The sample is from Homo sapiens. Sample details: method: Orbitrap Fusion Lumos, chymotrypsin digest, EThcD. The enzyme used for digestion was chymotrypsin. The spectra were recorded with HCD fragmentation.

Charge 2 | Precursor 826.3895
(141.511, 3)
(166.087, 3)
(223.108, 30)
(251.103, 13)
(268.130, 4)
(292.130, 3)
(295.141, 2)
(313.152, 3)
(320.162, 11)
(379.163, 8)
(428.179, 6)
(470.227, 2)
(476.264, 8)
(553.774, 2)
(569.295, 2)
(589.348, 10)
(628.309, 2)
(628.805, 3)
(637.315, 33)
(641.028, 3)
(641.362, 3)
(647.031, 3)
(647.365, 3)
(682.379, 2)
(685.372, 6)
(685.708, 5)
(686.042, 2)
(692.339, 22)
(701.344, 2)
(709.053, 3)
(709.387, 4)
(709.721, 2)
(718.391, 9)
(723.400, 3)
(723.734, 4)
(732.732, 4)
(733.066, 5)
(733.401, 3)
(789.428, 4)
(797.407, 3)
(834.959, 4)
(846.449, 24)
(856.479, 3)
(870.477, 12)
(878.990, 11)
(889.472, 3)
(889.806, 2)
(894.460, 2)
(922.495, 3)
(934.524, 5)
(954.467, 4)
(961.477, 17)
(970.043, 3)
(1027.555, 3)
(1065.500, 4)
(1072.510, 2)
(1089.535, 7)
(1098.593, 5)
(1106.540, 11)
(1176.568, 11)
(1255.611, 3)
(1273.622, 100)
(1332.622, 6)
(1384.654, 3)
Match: SYQPSQDGAELRPGF, probability 0.99
Chemical formula: C72H106N20O25
Backbone bonds with an ion: 13 of 14
Protein match: Immunoglobulin superfamily containing leucine-rich repeat protein (ISLR, O14498)
Protein positions: 237-251
Order not shown by the fragments: S1-Y2
Ion assignments: 166.09 = y1, 223.11 = y2, 320.16 = y3, 476.26 = y4, 589.35 = y5, 718.39 = y6, 789.43 = y7, 846.45 = y8, 961.48 = y9, 1089.54 = y10, 1176.57 = y11, 1273.62 = y12, 637.32 = y12²⁺, 701.34 = y13²⁺, 251.10 = b2, 379.16 = b3, 1332.62 = b12, 1072.51 = y10-NH3, 1255.61 = y12-H2O, 628.31 = y12-H2O²⁺, 628.81 = y12-NH3²⁺, 1384.65 = y13-NH3, 692.34 = y13-H2O²⁺, 292.13 = internal-YQ, 295.14 = internal-QPS-H2O, 313.15 = internal-QPS, 428.18 = internal-PSQD